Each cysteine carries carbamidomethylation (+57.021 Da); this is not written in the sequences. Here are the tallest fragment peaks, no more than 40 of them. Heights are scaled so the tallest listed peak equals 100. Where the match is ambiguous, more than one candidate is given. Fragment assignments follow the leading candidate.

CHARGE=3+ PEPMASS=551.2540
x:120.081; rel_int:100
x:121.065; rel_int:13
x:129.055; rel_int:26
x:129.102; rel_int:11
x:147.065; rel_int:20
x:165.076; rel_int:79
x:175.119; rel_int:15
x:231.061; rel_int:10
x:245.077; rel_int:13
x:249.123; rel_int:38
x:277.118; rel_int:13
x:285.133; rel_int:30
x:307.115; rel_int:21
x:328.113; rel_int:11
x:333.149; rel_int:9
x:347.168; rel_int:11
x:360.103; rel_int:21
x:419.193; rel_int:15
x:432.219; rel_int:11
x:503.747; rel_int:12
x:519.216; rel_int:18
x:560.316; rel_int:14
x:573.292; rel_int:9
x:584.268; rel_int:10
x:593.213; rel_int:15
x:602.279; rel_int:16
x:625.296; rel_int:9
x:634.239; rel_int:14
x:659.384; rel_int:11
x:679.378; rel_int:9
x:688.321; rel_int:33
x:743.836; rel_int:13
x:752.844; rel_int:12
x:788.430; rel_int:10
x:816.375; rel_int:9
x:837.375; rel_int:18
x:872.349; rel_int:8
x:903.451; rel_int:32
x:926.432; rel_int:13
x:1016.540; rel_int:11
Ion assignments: imm. F at 120.08, y1 at 175.12, int DD at 231.06, int ED at 245.08, a2 at 249.12, b2 at 277.12, int EDD at 360.10, y3 at 432.22, y4 at 560.32, y9++ at 573.29, y5 at 659.38, y11++ at 688.32, y12-H2O++ at 743.84, y12++ at 752.84, y6 at 788.43, y7 at 903.45, y8 at 1016.54
Top candidate: FEDDEIDEVKQER [secure, 99%]
Monoisotopic mass: 1650.7373 Da; Intensity explained: 48%; Protein: Transcription initiation protein SPT3 homolog (SUPT3H, O75486); Observed mass: 1650.740 Da

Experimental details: The biological material was derived from Homo sapiens. Note that fragmentation was by HCD.